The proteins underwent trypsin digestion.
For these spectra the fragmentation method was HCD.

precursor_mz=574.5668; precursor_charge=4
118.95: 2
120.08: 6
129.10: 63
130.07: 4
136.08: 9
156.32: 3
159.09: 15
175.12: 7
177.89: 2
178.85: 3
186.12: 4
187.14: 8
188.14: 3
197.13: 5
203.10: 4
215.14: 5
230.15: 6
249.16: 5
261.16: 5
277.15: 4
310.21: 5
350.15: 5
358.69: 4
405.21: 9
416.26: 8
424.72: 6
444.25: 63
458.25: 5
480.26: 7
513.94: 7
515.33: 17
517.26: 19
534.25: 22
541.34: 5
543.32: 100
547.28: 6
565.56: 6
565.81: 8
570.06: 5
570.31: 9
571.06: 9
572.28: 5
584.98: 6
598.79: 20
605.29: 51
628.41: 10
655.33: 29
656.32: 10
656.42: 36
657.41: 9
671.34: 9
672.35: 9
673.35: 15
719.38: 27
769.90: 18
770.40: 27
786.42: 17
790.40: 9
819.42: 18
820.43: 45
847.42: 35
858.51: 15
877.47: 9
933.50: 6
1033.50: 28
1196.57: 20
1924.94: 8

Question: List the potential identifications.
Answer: RSSLVITTKLYWGGKAETER (confidence 0.99)

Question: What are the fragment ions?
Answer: imm Y 136.08, imm W 159.09, y1 175.12, int. GK 186.12, int. IT-28 187.14, int. IT-18 197.13, int. TT 203.10, int. IT 215.14, int. TK 230.15, int. LY-28 249.16, int. LY 277.15, int. YW 350.15, y6-17^2+ 358.69, y3 405.21, a4 416.26, b4 444.25, a5 515.33, y9^2+ 517.26, y4 534.25, b10-18^2+ 541.34, b5 543.32, y14^3+ 547.28, precursor-18^4+ 570.06, precursor-17^4+ 570.31, y15^3+ 584.98, y10^2+ 598.79, y5 605.29, y11^2+ 655.33, y12^2+ 719.38, y13^2+ 769.90, y13^2+ 13C 770.40, y7 790.40, y14^2+ 820.43, y8 847.42, b8 858.51, y9 1033.50, y10 1196.57